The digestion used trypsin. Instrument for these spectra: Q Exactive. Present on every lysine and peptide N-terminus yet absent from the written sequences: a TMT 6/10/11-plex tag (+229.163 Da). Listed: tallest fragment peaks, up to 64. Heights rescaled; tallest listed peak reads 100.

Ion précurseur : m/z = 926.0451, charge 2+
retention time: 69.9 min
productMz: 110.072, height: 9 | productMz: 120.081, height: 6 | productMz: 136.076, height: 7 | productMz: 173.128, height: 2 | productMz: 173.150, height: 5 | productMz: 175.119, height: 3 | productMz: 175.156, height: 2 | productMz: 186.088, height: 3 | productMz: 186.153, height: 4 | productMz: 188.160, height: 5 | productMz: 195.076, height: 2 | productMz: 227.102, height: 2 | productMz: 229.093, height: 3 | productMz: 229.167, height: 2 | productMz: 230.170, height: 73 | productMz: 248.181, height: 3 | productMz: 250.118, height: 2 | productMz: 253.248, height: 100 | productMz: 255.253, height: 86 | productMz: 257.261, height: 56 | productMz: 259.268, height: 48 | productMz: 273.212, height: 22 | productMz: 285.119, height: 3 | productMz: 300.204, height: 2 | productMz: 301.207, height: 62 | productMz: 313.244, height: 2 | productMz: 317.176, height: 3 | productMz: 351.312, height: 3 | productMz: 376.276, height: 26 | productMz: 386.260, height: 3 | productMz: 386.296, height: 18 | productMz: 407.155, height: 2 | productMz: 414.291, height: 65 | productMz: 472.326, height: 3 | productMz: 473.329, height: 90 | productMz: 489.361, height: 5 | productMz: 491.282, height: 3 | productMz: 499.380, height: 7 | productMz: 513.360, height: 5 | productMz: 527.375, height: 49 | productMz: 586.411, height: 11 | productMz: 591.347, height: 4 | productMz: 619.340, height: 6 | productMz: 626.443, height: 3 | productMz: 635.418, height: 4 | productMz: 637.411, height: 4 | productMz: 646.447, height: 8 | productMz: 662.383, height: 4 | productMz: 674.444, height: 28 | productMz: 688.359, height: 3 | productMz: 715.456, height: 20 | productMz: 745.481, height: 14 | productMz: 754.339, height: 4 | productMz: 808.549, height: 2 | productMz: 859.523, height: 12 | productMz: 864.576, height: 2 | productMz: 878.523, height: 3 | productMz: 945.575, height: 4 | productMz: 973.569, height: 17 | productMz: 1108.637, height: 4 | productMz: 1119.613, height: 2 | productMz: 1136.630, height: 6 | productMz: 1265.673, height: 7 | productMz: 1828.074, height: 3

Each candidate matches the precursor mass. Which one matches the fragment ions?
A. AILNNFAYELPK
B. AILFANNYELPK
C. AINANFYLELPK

It's B: AILFANNYELPK. Ion types: b and y; matched: 11 for A, 14 for B and 9 for C.

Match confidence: 0.99
Identified fragments: 120.081 F immonium; 136.076 Y immonium; 186.088 int(AN); 229.093 int(NN); 230.170 tag ion; 273.212 a1; 301.207 b1; 376.276 y1; 386.296 a2; 407.155 int(NYE); 414.291 b2; 473.329 y2; 499.380 a3; 527.375 b3; 586.411 y3; 646.447 a4; 674.444 b4; 715.456 y4; 745.481 b5; 859.523 b6; 878.523 y5; 945.575 a7; 973.569 b7; 1108.637 a8; 1119.613 b8-NH3; 1136.630 b8; 1265.673 b9